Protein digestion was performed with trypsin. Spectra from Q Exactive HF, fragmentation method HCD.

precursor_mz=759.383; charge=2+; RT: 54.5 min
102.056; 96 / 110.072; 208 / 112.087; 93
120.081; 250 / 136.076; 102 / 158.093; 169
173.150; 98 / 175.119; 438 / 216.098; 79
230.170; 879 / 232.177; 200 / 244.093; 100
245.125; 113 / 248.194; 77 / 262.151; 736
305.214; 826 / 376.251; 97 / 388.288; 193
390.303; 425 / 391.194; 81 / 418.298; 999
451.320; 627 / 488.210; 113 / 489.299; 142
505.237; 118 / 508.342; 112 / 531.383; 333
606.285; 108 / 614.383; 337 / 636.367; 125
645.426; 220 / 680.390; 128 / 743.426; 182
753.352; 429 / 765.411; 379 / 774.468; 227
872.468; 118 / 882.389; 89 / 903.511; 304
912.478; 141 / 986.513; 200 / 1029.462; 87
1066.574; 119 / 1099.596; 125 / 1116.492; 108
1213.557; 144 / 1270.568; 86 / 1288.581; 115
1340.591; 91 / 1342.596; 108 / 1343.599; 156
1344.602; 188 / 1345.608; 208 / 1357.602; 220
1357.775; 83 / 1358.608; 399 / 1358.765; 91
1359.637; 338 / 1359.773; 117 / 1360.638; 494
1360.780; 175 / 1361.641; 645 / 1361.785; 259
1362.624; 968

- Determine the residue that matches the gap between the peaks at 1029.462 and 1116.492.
  Gap of 87.030 observed, consistent with residue mass 87.032 for serine (S).

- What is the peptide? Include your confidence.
  [TMTpro]-PSFEFTNESR - 99%

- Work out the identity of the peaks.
  175.119: y1; 262.151: y2; 391.194: y3; 505.237: y4; 606.285: y5; 753.352: y6; 882.389: y7; 1029.462: y8; 1116.492: y9; 489.299: b2; 636.367: b3; 765.411: b4; 912.478: b5; 158.093: y1-NH3; 245.125: y2-NH3; 488.210: y4-NH3; 102.056: immonium E; 112.087: immonium R-NH3; 120.081: immonium F; 305.214: intact tag